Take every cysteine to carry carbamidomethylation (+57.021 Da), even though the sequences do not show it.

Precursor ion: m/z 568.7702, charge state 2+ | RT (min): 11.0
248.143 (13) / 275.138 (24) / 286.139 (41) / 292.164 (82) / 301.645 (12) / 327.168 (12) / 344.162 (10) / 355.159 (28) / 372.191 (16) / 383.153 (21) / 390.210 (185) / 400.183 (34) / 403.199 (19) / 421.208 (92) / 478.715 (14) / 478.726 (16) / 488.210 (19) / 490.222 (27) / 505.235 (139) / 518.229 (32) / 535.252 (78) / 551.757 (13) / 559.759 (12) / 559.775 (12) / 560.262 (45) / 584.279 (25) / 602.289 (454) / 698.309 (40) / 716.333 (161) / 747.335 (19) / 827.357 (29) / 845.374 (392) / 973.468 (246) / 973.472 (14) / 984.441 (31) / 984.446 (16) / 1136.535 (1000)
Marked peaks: 390.21: y4+, 505.24: y5+, 602.29: y6+, 301.65: y6++, 716.33: y7+, 845.37: y8+, 973.47: y9+, 292.16: b2+, 421.21: b3+, 535.25: b4+, 747.34: b6+, 488.21: y5-NH3+, 584.28: y6-H2O+, 827.36: y8-H2O+, 478.73: y9-NH3++, 275.14: b2-NH3+, 403.20: b3-H2O+, 518.23: b4-NH3+, 559.76: prec-H2O++, 560.26: prec-NH3++, 1136.54: prec+
Suggested sequence: YKENPN[Deamidated]GSAR - high
Modified residues: deamidation on N6; Precursor error: +0.0 ppm; Matched intensity: 90%; Cleavages seen: 6 of 9; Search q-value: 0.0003; From protein: Phosphoribosylformylglycinamidine synthase subunit PurQ (purQ, Q9A5F3); Taxon: Caulobacter vibrioides; Order taken from the database: G7-R10

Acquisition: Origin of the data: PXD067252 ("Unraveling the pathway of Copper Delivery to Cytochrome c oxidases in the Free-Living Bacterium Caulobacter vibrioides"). Material from Caulobacter vibrioides NA1000 was analysed. Sample conditions: strain: NA1000; material: whole cells. Protease: trypsin. Analysis was carried out on timsTOF Pro.